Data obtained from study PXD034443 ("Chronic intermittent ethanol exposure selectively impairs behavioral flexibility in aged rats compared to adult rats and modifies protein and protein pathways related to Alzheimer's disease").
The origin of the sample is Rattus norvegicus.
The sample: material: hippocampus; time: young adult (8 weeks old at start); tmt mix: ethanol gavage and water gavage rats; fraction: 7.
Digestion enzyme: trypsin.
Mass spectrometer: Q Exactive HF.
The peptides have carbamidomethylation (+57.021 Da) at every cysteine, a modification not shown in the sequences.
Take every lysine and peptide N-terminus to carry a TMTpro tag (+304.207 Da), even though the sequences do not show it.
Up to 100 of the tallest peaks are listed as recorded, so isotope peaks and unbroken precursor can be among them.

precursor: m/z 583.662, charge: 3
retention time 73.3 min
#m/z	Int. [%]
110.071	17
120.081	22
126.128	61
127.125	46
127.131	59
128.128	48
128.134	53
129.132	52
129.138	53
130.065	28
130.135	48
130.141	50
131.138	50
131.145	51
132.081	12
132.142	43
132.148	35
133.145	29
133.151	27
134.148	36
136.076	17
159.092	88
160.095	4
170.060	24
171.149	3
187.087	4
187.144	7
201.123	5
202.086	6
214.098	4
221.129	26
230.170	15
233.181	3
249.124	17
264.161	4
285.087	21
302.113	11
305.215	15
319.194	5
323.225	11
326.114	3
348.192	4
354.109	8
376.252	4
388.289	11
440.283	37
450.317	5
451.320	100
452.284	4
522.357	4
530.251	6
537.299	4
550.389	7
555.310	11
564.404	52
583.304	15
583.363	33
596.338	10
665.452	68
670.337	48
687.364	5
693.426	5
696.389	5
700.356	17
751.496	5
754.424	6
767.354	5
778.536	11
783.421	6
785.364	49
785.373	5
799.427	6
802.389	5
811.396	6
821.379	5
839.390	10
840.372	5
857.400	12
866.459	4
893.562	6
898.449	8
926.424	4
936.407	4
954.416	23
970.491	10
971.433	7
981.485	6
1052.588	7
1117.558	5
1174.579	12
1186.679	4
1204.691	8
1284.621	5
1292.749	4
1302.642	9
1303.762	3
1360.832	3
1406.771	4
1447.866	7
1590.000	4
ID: WDSYDLTIK (prob. 99%)
Modifications: only the fixed ones; Elemental formula: C69[13C]14H127N13[15N]4O23; Theoretical neutral mass: 1747.9642 Da; Share of listed intensity explained: 59%; Backbone bonds with an ion: 5 of 8; Neutral mass: 1747.964 Da; Residues whose order the peaks leave open: W1-Y4
Explained peaks: 451.320 -> y_1+ | 564.404 -> y_2+ | 665.452 -> y_3+ | 778.536 -> y_4+ | 893.562 -> y_5+ | 136.076 -> imm Y | 159.092 -> imm W | 305.215 -> whole tag | 126.128 -> reporter ion | 127.125 -> reporter ion | 127.131 -> reporter ion | 128.128 -> reporter ion | 128.134 -> reporter ion | 129.132 -> reporter ion | 129.138 -> reporter ion | 130.135 -> reporter ion | 130.141 -> reporter ion | 131.138 -> reporter ion | 131.145 -> reporter ion | 132.142 -> reporter ion | 132.148 -> reporter ion | 133.145 -> reporter ion | 133.151 -> reporter ion | 134.148 -> reporter ion | 160.095 -> imm W M+1